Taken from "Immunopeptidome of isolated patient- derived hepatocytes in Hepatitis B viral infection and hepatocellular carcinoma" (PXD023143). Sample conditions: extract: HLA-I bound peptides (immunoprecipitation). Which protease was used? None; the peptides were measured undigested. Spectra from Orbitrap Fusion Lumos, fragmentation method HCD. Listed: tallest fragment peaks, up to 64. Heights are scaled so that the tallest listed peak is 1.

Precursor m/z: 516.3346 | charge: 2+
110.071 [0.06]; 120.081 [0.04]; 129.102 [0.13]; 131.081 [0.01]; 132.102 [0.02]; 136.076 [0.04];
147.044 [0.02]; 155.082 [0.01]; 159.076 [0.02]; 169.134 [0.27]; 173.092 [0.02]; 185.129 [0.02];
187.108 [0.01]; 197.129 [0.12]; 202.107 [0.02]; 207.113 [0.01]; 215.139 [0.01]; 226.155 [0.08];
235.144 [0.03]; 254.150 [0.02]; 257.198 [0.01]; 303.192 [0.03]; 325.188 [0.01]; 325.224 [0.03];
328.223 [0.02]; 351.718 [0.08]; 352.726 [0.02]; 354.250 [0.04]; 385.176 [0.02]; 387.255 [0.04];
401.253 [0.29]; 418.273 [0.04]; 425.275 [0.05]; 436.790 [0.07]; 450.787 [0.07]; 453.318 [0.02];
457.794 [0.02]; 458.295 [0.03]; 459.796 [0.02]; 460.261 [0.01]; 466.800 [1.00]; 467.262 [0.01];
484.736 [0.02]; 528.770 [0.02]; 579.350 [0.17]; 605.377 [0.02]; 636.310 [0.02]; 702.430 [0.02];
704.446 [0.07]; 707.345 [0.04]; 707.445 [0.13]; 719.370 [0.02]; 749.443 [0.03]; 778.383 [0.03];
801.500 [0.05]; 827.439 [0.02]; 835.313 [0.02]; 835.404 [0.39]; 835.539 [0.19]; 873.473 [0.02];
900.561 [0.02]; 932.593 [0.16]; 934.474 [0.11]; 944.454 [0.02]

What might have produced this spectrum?
#1 VPKKPGPPVL, 99%

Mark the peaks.
m/z 132.102: y1
m/z 155.082: int. PG
m/z 169.134: a2
m/z 197.129: b2
m/z 226.155: int. PK
m/z 257.198: int. KK
m/z 325.224: b3
m/z 328.223: y3
m/z 352.726: b7²⁺
m/z 354.250: int. PKK
m/z 401.253: b8²⁺
m/z 418.273: y8²⁺
m/z 425.275: y4
m/z 450.787: b9²⁺
m/z 453.318: b4
m/z 466.800: y9²⁺
m/z 579.350: y6
m/z 605.377: int. PKKPGP
m/z 704.446: b7
m/z 707.445: y7
m/z 801.500: b8
m/z 835.539: y8
m/z 900.561: b9
m/z 932.593: y9

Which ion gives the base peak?
m/z: 466.800 | Ion: y9²⁺ | Description: the last 9 residues (PKKPGPPVL), charge 2+